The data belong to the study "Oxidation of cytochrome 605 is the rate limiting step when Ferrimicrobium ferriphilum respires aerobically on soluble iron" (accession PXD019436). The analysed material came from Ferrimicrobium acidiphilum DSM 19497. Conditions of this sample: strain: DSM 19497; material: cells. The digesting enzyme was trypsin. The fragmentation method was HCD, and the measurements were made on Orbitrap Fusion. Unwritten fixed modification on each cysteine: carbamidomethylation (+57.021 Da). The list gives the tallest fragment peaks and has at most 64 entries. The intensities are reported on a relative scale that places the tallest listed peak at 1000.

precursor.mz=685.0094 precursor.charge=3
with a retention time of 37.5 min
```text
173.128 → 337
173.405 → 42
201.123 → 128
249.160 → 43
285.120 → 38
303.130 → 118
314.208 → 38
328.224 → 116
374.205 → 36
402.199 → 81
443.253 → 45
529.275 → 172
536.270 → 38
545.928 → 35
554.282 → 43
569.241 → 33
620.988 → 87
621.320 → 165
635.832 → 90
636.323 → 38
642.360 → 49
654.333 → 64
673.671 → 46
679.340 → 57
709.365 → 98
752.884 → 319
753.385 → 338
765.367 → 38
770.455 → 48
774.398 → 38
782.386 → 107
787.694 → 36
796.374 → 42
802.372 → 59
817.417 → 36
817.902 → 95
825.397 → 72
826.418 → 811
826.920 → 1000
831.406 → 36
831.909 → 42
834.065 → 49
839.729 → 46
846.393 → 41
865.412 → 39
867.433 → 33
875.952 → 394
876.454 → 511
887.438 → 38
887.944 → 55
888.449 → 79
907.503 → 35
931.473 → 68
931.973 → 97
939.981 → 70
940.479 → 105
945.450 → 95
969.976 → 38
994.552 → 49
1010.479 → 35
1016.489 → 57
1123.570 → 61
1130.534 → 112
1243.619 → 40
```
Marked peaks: 529.275 -> y5, 642.360 -> y6 +L, 770.455 -> y7 +K, 994.552 -> y9 +SH, 635.832 -> y11²⁺ +FE, 709.365 -> y12²⁺ +F, 752.884 -> y13²⁺ +S, 826.418 -> y14²⁺ +F, 875.952 -> y15²⁺ +V, 939.981 -> y16²⁺ +Q, 303.130 -> b3 +SSQ, 402.199 -> b4 +V, 817.417 -> y14-H2O²⁺, 817.902 -> y14-NH3²⁺, 867.433 -> y15-NH3²⁺, 931.473 -> y16-NH3²⁺, 285.120 -> b3-H2O, 374.205 -> a4, 679.340 -> p-NH3³⁺, 753.385 -> y13²⁺+i, 826.920 -> y14²⁺+i, 876.454 -> y15²⁺+i, 931.973 -> y16-NH3²⁺+i, 940.479 -> y16²⁺+i
Best match: SSQVFSFFESHKLPAGER (near certain)
Formula: C93H137N25O28 | Calculated monoisotopic mass: 2052.0065 Da | Matched intensity: 65% | Backbone bonds with an ion: 10 of 17 | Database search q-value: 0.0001 | Species: Ferrimicrobium acidiphilum